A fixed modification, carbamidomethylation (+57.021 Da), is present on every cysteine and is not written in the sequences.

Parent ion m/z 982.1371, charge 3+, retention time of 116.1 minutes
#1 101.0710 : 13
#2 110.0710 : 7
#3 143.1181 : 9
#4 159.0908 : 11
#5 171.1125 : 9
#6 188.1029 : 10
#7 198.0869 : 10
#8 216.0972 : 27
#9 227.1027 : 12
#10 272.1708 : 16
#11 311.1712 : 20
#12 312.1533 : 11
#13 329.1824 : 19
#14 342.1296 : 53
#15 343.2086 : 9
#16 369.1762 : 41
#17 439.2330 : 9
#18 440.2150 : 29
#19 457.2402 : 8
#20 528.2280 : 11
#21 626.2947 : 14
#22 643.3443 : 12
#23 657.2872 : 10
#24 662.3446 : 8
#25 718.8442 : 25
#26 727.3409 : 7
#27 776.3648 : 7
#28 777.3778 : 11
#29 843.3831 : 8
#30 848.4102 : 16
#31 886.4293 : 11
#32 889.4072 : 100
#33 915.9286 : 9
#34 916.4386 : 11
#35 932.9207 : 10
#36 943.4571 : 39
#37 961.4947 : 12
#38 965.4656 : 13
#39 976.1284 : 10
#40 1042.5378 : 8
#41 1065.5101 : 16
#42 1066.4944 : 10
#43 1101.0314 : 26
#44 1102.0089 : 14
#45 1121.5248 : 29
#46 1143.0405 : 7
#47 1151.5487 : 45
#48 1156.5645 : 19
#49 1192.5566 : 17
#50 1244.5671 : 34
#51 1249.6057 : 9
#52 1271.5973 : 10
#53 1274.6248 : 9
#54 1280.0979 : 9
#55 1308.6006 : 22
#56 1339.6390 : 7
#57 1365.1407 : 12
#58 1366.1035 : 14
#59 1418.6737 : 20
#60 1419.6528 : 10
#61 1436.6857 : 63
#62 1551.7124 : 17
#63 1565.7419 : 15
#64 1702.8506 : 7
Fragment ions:
ion	m/z
b22++	1151.55
b4-NH3	369.18
y9	943.46
y23++	1244.57
b5-NH3	440.22
b2	216.10
y21++	1101.03
y25++	1308.60
b3-H2O	311.17
y13	1418.67
b3	329.18
y11	1156.56
y20++	1065.51
y2	272.17
y14	1565.74
b6-NH3	626.29
y18++	965.47
a1	101.07
y26++	1365.14
y6	643.34
imm W	159.09
b9	886.43
b3-NH3	312.15
precursor-H2O+++	976.13
b2-H2O	198.09
a2	188.10
y12	1271.60
b5-H2O	439.23
y3	343.21
LG internal	171.11
LG-CO internal	143.12
y24++	1280.10
y17++	915.93
b5	457.24
y15-NH3++	843.38
y10	1042.54
y22-NH3++	1143.04
imm H	110.07
b7-NH3	727.34
Proposed peptide: QSLGAWTAAEVGAHFFDNVGNEQTAAPR (99%)
Mods: none | Elemental formula: C129H190N38O42 | Calculated mass: 2943.3900 Da | Share of listed intensity explained: 56% | Residues whose order the peaks leave open: Q1-S2, W6-T7, G12-H14, G20-E22, Q23-A25, P27-R28
Looks chimeric with: VSPEDPFACLADEASLSR, 2+, precursor 982.45. Ions: b5 528.23, y6 662.34, y7 777.38, y8 848.41, y9 961.49, y10 1121.52, y11 1192.56, y13 1436.69, y14 1551.71

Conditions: The proteins underwent trypsin digestion. Run on Orbitrap Exploris 480, fragmented with HCD.